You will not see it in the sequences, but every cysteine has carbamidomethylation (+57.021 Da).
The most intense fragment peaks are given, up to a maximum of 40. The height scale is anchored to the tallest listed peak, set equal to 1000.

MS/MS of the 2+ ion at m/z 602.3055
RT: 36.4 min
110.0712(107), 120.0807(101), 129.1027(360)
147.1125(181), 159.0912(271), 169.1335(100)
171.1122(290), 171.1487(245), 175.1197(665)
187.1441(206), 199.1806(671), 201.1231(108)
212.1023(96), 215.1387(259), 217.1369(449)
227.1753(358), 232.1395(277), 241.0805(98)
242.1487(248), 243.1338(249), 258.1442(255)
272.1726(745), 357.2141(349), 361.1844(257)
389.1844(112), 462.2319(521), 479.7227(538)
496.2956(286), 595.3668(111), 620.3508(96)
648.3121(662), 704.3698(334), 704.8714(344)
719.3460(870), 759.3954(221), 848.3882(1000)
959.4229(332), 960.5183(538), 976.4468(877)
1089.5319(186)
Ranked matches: {"ILQEAWTEGR via the M+1 peak": "probable", "ILQ(+0.98)EAWTEGR": "unlikely"}
Deamidation and a 13C precursor both add about 1 Da.
PTMs: none
Monoisotopic mass: 1201.6091 Da
Bonds covered: 9 of 9
Protein match: Translation initiation factor eIF2B subunit delta (EIF2B4, Q9UI10)
Protein positions: 345-354
Residues the ladder does not order: none
Annotated peaks under the best match:
848.3882,y7
976.4468,y8
719.3460,y6
199.1806,a2
175.1197,y1
648.3121,y5
479.7227,y8-H2O^2
462.2319,y4
227.1753,b2
959.4229,y8-NH3
232.1395,y2
159.0912,immonium W
361.1844,y3
242.1487,int(LQ)
1089.5319,y9

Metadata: The sample under study is from Homo sapiens. Digestion was done with trypsin. The experiment used HCD for fragmentation.